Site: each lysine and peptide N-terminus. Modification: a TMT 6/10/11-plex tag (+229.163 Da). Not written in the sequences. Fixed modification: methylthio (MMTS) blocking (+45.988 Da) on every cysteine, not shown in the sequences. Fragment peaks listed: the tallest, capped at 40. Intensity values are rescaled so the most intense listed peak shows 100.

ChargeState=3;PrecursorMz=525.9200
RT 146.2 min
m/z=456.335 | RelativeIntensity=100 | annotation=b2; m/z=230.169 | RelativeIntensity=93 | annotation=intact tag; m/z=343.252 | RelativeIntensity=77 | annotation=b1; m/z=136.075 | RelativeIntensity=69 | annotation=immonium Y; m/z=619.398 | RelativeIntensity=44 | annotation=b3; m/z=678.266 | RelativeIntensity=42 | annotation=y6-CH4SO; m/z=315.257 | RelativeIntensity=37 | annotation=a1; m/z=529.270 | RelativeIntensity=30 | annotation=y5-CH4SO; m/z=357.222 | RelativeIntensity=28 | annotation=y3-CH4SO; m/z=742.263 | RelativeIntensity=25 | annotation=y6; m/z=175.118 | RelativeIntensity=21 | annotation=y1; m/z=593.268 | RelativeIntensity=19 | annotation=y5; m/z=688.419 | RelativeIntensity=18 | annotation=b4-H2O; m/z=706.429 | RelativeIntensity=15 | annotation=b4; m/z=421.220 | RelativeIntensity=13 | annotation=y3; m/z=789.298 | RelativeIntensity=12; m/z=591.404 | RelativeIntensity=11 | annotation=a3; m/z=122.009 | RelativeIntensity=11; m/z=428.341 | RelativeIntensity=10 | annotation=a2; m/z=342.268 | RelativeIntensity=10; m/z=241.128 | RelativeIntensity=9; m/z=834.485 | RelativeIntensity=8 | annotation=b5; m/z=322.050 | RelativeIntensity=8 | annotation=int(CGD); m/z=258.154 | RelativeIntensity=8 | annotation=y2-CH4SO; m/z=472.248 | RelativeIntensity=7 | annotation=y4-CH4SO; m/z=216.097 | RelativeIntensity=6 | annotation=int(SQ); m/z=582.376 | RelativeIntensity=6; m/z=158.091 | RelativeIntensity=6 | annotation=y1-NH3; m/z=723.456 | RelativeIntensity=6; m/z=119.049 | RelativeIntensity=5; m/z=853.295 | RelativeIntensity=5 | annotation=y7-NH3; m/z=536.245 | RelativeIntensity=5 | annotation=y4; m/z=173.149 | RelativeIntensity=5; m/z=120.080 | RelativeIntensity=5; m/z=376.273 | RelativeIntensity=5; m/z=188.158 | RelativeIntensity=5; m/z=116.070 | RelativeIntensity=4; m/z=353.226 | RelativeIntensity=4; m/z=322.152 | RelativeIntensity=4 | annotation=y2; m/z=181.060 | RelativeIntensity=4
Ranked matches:
1. ILYSQCGDVM(ox)R - secure, 99%
PTMs: oxidation on M10
Cleavages seen: 10 of 10

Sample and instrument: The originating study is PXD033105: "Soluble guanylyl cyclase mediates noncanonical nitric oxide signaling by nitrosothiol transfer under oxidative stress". Organisms in this study: Mus musculus and Rattus norvegicus. Digest: trypsin. Recorded on Q Exactive HF.